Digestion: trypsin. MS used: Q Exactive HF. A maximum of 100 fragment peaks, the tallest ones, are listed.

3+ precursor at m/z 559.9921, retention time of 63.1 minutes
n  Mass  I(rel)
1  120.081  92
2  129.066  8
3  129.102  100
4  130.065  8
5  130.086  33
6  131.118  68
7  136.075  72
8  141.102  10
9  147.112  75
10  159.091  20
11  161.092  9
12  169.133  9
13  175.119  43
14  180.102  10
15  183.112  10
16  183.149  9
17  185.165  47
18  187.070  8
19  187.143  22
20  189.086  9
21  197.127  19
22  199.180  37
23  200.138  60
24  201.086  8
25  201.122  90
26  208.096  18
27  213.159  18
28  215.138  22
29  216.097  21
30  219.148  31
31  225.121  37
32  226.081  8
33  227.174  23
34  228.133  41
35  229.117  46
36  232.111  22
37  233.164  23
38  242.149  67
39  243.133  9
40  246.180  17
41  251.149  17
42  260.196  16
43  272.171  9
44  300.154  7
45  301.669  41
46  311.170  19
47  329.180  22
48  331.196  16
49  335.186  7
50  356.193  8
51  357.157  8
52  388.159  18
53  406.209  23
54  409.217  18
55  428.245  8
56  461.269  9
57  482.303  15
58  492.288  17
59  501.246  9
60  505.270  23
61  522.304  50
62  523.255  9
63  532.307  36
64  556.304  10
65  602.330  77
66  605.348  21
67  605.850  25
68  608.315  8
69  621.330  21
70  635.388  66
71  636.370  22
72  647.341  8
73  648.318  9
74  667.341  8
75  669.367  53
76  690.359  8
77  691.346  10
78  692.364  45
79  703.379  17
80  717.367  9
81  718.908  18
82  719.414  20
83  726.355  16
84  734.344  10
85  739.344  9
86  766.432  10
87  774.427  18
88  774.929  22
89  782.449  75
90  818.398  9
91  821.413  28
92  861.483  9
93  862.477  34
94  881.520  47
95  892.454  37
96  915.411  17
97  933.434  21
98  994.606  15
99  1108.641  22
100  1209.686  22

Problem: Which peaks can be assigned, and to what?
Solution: 147.112: y1 +K, 260.196: y2 +I, 532.307: y5 +SNA, 669.367: y6 +H, 335.186: y6++, 782.449: y7 +L, 881.520: y8 +V, 994.606: y9 +L, 1108.641: y10 +N, 1209.686: y11 +T, 605.348: y11++, 718.908: y13++ +NL, 242.149: b2 +LQ, 356.193: b3 +N, 766.432: b14++, 129.102: y1-H2O, 130.086: y1-NH3, 428.245: y4-NH3, 774.427: y14-NH3++, 225.121: b2-NH3, 667.341: b6-NH3, 311.170: internal NLT-H2O, 329.180: internal NLT, 605.850: y11++ M+1, 719.414: y13++ M+1, 774.929: y14-NH3++ M+1

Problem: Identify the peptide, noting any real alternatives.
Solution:
1. LQNLTNLVLHSNAIK (secure, 99%)
Likely also present: TGHLLLIDDTPVC(cam)VK [z=3] - 246.180: y2, 406.209: y3, 409.217: b4, 522.304: b5, 602.330: y5, 635.388: b6, 703.379: y6, 933.434: y8